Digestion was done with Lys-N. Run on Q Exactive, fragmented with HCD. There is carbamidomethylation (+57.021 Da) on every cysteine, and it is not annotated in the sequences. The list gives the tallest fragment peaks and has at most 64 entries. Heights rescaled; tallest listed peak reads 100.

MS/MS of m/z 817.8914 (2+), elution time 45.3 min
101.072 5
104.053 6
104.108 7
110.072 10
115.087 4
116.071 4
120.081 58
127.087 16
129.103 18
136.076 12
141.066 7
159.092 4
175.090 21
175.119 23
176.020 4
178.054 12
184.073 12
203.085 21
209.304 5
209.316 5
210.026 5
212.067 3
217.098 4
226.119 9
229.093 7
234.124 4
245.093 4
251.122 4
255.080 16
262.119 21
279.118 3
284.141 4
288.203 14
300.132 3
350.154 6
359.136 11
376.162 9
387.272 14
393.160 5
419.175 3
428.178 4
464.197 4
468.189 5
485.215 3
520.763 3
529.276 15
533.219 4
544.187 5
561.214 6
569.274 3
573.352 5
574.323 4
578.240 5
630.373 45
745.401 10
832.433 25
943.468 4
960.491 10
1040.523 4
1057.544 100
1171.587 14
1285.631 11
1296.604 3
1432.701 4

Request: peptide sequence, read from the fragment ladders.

The precursor m/z of 817.8914 at charge 2+ translates to a neutral mass of 1633.768 Da.

y ions read from the C-terminal end; the starting point is water plus a proton (19.018):
y1 175.119: +156.101 = R
y2 288.203: +113.084 = L/I
y3 387.272: +99.069 = V
y4 573.352: +186.080 = W
y5 630.373: +57.021 = G
y6 745.401: +115.028 = D
y7 832.433: +87.032 = S
y8 960.491: +128.058 = Q
y9 1057.544: +97.053 = P
y10 1171.587: +114.043 = N
y11 1285.631: +114.044 = N
y12 1432.701: +147.070 = F
Gap from the last y ion to MH+: 202.07 = a gap that fits A + M, or D + S (order open)

b-ion series, N-terminus onward, starting at 1.007 (a proton):
b2 203.085: +202.078 = a gap that fits A + M, or D + S, or T + T (order open)
b3 350.154: +147.069 = F
b4 464.197: +114.043 = N
b5 578.240: +114.043 = N

That gives {202.078}FNNPQSDGWVLR; these steps do not settle the rest. I and L are not distinguished.

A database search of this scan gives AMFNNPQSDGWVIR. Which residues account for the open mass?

202.078 Da is AM, whose residues add up to 202.078.
Calculated mass 1633.767 Da; observed 1633.768 Da.

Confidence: 99%
Fragment ions:
| m/z | ion |
|---|---|
| 175.119 | y1 +R |
| 288.203 | y2 +I |
| 387.272 | y3 +V |
| 573.352 | y4 +W |
| 630.373 | y5 +G |
| 745.401 | y6 +D |
| 832.433 | y7 +S |
| 960.491 | y8 +Q |
| 1057.544 | y9 +P |
| 529.276 | y9(2+) |
| 1171.587 | y10 +N |
| 1285.631 | y11 +N |
| 1432.701 | y12 +F |
| 203.085 | b2 +AM |
| 350.154 | b3 +F |
| 464.197 | b4 +N |
| 578.240 | b5 +N |
| 943.468 | y8-NH3 |
| 1040.523 | y9-NH3 |
| 520.763 | y9-NH3(2+) |
| 561.214 | b5-NH3 |
| 175.090 | a2 |
| 226.119 | internal PQ |
| 229.093 | internal NN |
| 234.124 | internal FN-CO |
| 251.122 | internal MF-CO |
| 262.119 | internal FN |
| 279.118 | internal MF |
| 359.136 | internal DGW |
| 376.162 | internal FNN |
| 393.160 | internal MFN |
| 428.178 | internal PQSD |
| 101.072 | imm(Q) |
| 104.053 | imm(M) |
| 120.081 | imm(F) |
| 159.092 | imm(W) |